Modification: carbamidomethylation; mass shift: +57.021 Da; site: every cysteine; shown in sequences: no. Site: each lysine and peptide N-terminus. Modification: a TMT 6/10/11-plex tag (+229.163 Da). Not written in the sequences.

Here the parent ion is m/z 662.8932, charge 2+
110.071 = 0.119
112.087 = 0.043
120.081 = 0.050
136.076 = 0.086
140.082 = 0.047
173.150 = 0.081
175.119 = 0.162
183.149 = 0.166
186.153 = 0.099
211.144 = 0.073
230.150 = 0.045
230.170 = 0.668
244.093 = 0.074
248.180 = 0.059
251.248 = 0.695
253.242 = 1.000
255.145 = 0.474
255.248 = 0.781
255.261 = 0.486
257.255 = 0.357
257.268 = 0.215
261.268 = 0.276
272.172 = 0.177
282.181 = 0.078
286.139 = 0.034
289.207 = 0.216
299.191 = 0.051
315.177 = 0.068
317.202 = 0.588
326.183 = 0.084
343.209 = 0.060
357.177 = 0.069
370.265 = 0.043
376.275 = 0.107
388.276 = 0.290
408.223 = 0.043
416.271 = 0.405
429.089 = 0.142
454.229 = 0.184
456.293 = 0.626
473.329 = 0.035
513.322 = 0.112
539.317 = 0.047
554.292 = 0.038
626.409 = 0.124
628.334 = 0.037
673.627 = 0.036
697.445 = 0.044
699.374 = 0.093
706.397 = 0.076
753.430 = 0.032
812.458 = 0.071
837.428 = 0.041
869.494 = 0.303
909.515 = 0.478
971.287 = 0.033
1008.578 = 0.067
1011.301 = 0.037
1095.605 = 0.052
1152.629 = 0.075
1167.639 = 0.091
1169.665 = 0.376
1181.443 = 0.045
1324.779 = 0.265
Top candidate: SVPIAGDLAPR
Estimated probability: 0.99
PTMs: only the fixed ones | Molecular formula: C56[13C]4H102N15[15N]O17 | Calculated mass: 1323.7713 Da | Precursor mass error: +0.4 ppm | Matched intensity: 49% | Bonds covered: 9 of 10 | Specificity: one end was not made by the enzyme
Ions assigned: immonium R-NH3 = 112.087, y1 = 175.119, whole tag = 230.170, internal AGD = 244.093, y2-NH3 = 255.145, y2 = 272.172, internal PIA = 282.181, internal GDL = 286.139, a1 = 289.207, b1 = 317.202, y3-NH3 = 326.183, y3 = 343.209, internal IAGD = 357.177, a2 = 388.276, b2 = 416.271, internal PIAGD = 454.229, y4 = 456.293, b3 = 513.322, y5-NH3 = 554.292, b4 = 626.409, b5 = 697.445, y7 = 699.374, y8 = 812.458, b7 = 869.494, y9 = 909.515, y10 = 1008.578, prec = 1324.779

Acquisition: Species of origin: Cyprinodon variegatus. Sample conditions: run type: fraction series; material: liver; sex: male; TMT mix: 5 ethinyl estradiol 100 ng/L pools and 5 solvent control (DMSO) pools; time: 7 days exposure. Peptides were produced with trypsin as the protease. Spectra were acquired on LTQ Orbitrap Elite.